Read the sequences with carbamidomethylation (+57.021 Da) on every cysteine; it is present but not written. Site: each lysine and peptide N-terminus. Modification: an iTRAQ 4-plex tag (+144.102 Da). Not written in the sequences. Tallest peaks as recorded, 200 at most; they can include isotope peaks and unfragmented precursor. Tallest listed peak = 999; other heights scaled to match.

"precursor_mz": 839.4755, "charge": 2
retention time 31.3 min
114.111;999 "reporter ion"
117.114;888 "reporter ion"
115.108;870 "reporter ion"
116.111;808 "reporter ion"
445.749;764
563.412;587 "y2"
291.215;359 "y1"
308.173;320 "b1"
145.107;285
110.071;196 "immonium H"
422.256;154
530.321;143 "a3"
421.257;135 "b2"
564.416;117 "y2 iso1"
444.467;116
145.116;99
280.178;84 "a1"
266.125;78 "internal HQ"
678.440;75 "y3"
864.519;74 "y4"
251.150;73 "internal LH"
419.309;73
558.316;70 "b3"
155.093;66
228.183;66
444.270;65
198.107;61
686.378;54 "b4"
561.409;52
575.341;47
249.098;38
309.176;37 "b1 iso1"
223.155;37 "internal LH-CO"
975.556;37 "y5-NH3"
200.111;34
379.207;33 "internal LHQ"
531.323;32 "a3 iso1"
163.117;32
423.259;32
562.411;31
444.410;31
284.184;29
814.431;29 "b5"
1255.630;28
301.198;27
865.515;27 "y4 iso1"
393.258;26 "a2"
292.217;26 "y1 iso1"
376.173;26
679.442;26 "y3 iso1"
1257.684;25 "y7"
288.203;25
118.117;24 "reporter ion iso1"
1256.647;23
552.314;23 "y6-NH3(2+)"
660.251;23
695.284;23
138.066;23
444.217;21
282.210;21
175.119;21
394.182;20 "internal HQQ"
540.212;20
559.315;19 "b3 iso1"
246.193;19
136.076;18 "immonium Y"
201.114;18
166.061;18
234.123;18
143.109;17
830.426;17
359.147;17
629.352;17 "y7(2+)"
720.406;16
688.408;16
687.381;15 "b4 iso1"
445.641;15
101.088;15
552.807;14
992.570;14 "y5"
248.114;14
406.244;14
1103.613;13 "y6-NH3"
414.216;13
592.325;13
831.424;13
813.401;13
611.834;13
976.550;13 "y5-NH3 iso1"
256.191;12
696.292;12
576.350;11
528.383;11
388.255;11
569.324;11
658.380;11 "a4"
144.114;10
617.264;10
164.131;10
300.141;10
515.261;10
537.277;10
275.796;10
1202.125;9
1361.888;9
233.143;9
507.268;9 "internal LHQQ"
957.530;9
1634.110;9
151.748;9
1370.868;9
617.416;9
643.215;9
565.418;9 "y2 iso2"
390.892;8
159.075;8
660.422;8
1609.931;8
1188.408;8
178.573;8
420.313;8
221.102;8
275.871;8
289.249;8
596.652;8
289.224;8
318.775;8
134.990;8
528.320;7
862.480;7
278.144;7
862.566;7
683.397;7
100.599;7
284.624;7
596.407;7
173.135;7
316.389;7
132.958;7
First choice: YLHQQWDKK [0.99]
Elemental formula: C70[13C]9H120N19[15N]3O18
Calculated mass: 1676.9364 Da
Intensity explained: 68%
Backbone bonds with an ion: 8 of 8
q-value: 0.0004
Source protein: DET1- and DDB1-associated protein 1 (DDA1, Q9BW61)
Position in protein: 58-66
Measured neutral mass: 1676.936 Da
Residues the ladder does not order: none

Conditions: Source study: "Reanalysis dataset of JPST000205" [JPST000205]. Source organism: Homo sapiens. Sample conditions: strain: HCT116; material: cells; health: colorectal cancer; itraq mix: metastatic clone (116, 117) vs non-metastatic parent clone (114, 115). Peptides were generated by digestion with trypsin. Instrument: LTQ Orbitrap Velos.